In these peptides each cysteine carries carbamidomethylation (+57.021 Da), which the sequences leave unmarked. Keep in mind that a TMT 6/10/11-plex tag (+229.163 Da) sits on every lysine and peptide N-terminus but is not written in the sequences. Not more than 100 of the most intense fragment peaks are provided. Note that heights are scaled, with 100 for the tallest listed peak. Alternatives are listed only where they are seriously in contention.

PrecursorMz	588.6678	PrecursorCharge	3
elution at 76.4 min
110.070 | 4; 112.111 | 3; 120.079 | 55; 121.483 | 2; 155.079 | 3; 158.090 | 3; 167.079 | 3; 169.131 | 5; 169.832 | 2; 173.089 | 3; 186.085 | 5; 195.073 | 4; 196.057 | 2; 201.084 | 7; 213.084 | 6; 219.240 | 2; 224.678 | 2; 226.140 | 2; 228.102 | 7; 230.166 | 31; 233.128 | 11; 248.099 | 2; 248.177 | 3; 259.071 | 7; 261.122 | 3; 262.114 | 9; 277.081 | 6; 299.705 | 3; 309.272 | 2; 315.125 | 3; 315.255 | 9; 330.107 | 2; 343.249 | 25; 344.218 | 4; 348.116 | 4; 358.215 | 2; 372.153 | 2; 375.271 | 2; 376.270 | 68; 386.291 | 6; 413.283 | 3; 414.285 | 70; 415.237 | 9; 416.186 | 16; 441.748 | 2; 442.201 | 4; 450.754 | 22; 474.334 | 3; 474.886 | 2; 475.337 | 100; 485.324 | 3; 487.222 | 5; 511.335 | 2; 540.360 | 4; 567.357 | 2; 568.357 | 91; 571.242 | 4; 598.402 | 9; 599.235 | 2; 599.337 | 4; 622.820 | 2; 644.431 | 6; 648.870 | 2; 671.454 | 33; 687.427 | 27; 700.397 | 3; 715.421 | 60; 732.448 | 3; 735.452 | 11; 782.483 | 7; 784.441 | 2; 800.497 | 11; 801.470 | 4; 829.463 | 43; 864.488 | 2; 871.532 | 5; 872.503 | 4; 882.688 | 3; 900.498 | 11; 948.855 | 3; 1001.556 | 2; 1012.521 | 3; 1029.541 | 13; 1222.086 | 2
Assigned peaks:
376.27  y1
475.34  y2
735.45  y4
864.49  y5
343.25  b1
414.29  b2
511.34  b3
568.36  b4
715.42  b5
829.46  b6
900.50  b7
1029.54  b8
671.45  y4-CH4SO
800.50  y5-CH4SO
871.53  y6-CH4SO
1012.52  b8-NH3
315.26  a1
386.29  a2
540.36  a4
687.43  a5
801.47  a6
872.50  a7
155.08  int PG
158.09  int NA-CO
173.09  int AE-CO
186.09  int NA
201.08  int AE
233.13  int M(ox)I-CO
259.07  int EM(ox)-H2O
261.12  int M(ox)I
262.11  int FN
277.08  int EM(ox)
315.13  int NAE
330.11  int AEM(ox)-H2O
348.12  int AEM(ox)
416.19  int PGFN
487.22  int PGFNA
120.08  immonium F
230.17  cleaved tag
Top hit: LAPGFNAEM(ox)IVK
Match probability: 0.99
Also possible: -
Mods: oxidation on M9; Chemical formula: C75[13C]8H136N16[15N]2O21S; Theoretical neutral mass: 1763.0057 Da; Error: -13.7 ppm; Share of listed intensity explained: 82%; Cleavages seen: 10 of 11; Observed mass: 1762.982 Da; Order taken from the database: M9-I10

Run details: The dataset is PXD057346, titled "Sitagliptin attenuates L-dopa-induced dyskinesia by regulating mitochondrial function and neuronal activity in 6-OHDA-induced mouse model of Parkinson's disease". Organism(s): Mus musculus. Sample conditions: run type: fraction series; material: striatum; mixed conditions: vehicle + L-dopa and sitagliptin + L-dopa; fraction: fraction 11. Digestion was done with trypsin. Instrument: Orbitrap Exploris 240, HCD.